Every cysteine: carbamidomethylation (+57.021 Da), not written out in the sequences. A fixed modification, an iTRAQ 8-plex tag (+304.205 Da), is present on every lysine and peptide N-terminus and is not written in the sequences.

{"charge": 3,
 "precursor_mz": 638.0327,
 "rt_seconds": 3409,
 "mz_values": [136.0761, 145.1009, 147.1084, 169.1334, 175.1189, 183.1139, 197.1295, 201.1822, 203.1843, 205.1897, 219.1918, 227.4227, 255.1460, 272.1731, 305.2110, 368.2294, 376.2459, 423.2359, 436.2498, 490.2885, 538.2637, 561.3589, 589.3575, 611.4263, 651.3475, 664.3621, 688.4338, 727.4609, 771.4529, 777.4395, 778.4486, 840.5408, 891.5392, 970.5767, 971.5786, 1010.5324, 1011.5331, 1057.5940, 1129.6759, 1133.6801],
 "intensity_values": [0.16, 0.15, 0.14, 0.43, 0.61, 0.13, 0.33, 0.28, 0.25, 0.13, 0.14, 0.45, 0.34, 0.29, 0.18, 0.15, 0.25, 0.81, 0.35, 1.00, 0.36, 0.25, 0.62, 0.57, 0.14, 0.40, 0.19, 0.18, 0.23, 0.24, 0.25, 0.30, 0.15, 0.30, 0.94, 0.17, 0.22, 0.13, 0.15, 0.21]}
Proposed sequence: ANVVTLPVYLN(deam)FTR
Match confidence: 0.99
Mods: deamidation on N11
Formula: C82[13C]7H142N21[15N]O24
Calculated mass: 1911.0773 Da
Mass error: -0.5 ppm
Intensity explained: 38%
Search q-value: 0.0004
Stretches of unproven order: T5-L6, P7-Y9, F12-T13
Peak identities: 175.12 is y1 +R | 423.24 is y3 +FT | 538.26 is y4 +N(deam) | 651.35 is y5 +L | 1010.53 is y8 +PVY | 376.25 is b1 +A | 490.29 is b2 +N | 589.36 is b3 +V | 688.43 is b4 +V | 561.36 is a3 | 136.08 is imm. Y | 305.21 is intact tag

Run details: Source species: Capra hircus. Conditions of this sample: strain: Anhui white goat; material: ovary; itraq mix: prepubertal and pubertal ovaries. Protease: trypsin. The measurements were made on Q Exactive HF.